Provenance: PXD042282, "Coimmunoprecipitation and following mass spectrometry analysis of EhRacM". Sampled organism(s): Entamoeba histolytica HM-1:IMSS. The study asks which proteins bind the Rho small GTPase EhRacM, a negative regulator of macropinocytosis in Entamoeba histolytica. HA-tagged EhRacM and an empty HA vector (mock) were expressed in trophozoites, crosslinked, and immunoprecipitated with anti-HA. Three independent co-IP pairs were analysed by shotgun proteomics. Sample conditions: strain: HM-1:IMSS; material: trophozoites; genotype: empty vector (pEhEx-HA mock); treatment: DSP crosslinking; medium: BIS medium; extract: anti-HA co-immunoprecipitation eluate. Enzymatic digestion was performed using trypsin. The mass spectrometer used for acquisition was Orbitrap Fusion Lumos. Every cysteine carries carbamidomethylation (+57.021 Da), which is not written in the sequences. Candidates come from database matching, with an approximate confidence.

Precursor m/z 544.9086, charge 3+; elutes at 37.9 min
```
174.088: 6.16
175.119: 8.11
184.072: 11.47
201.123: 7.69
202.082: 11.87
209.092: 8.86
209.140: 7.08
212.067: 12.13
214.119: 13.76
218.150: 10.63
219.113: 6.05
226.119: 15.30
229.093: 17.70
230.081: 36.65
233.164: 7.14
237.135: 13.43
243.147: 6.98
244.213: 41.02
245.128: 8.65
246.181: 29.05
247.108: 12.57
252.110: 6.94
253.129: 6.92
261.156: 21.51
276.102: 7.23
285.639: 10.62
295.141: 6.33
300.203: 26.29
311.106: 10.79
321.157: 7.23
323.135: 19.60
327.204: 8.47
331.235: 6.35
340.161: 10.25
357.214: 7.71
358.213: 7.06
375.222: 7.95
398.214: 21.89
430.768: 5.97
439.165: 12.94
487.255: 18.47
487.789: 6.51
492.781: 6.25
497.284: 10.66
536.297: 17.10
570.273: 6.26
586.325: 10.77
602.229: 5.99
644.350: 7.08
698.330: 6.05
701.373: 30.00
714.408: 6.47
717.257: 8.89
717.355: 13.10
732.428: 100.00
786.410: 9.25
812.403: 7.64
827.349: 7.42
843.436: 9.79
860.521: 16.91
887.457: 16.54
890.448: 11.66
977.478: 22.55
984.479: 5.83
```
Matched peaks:
701.373	y6
398.214	y3
261.156	y2
439.165	b3
247.108	b2-CH4SO
311.106	b2
497.284	y4
717.257	b5
812.403	y7-NH3
644.350	y5
243.147	y2-H2O
602.229	b4
Peptide: YM[Oxidation]QYDSQGFVHNK
Estimated confidence: secure, 99%
Modified residues: oxidation on M2
Chemical formula: C72H101N19O23S
Theoretical neutral mass: 1631.7038 Da
Error: +0.1 ppm
Explained intensity: 18%
Protein: TPR repeat protein (EHI_008710, C4M0N5)
Probable second peptide in the scan: NNKPFIEVK/2 at m/z 544.81, with b2 229.093, y2 246.181, y3 375.222, y6 732.428, b7 843.436, y7 860.521